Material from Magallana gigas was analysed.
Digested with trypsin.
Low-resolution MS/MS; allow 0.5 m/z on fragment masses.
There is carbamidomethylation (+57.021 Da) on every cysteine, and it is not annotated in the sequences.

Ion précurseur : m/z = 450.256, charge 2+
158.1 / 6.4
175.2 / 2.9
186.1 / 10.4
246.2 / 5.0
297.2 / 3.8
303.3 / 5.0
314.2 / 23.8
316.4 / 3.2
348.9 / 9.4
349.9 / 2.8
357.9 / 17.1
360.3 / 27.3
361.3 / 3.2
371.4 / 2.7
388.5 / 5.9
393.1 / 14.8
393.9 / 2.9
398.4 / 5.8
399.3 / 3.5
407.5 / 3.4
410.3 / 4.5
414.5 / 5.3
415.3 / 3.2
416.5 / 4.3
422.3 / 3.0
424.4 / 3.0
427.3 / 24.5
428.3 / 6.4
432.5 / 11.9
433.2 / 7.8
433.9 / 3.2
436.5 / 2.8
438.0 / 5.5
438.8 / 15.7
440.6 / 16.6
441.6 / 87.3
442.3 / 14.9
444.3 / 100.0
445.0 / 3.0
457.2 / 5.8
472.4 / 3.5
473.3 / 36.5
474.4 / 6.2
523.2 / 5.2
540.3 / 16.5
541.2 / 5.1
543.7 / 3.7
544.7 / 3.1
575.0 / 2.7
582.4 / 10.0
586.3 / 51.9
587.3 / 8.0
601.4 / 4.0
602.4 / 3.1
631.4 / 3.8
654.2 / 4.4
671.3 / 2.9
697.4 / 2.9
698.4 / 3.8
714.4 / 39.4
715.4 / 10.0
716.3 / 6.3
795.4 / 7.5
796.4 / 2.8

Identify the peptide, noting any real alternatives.
NAQLLNAR
Reliability: almost certain, 99%

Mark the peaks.
y1 175.2 | b2 186.1 | y2 246.2 | b3 314.2 | y6++ 357.9 | y3 360.3 | y3 13C 361.3 | y7++ 393.1 | b4-NH3 410.3 | b4 427.3 | b4 13C 428.3 | precursor-H2O++ 441.6 | y4 473.3 | y4 13C 474.4 | b5-NH3 523.2 | b5 540.3 | b5 13C 541.2 | y5 586.3 | y5 13C 587.3 | y6 714.4 | y6 13C 715.4

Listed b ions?
b2, b3, b4 and b5.

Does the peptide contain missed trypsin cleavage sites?
Zero missed sites.

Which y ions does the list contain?
y1, y2, y3, y4, y5, y6 and y7.